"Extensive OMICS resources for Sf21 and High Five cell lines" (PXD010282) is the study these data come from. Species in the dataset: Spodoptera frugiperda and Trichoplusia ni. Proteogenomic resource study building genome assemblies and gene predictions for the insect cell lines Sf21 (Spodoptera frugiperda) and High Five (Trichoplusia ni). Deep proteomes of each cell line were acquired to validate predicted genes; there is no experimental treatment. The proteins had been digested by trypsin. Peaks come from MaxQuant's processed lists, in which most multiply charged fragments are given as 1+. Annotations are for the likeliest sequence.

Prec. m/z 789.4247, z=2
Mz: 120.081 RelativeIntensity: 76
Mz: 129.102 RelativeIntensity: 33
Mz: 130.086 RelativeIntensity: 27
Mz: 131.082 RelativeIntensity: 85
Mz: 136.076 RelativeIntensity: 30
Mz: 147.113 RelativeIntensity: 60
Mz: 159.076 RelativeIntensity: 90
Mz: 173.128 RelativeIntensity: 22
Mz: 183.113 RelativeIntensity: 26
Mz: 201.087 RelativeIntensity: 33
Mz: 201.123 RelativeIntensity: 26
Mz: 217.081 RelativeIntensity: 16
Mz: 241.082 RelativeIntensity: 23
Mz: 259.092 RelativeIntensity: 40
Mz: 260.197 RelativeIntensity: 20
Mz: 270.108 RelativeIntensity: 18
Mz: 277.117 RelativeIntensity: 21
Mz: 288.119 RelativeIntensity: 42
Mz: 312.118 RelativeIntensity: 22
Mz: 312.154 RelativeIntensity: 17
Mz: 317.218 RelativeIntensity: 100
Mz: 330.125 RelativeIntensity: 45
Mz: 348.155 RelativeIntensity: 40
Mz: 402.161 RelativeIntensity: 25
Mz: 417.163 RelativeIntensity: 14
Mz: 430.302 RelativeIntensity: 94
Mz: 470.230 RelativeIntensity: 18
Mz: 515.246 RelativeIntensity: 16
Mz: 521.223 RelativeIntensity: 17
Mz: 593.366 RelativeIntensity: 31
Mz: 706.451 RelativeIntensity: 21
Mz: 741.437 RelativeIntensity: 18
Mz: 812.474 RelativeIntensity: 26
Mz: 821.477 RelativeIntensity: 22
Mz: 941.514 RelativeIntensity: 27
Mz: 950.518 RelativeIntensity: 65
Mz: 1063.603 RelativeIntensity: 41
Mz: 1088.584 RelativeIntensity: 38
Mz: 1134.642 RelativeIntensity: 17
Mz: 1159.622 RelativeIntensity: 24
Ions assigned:
ion	m/z
y1+	147.113
y2+	260.197
y3+	317.218
y4+	430.302
y6+	706.451
y7+	821.477
y8+	950.518
y9+	1063.603
y10+	1134.642
b2+	201.123
b5+	515.246
y1-H2O+	129.102
y1-NH3+	130.086
b2-H2O+	183.113
b3-H2O+	312.154
a2+	173.128
internal SE	217.081
internal SENA	402.161
internal IEDY	521.223
Y immonium	136.076
Proposed sequence: LSENAIEDYILGIK (firm)
Monoisotopic mass: 1576.8348 Da; Precursor error: +0.0 ppm; Cleavages seen: 10 of 13; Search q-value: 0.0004; Observed mass: 1576.835 Da; Residues whose order the peaks leave open: L1-S2, E3-N4, Y9-I10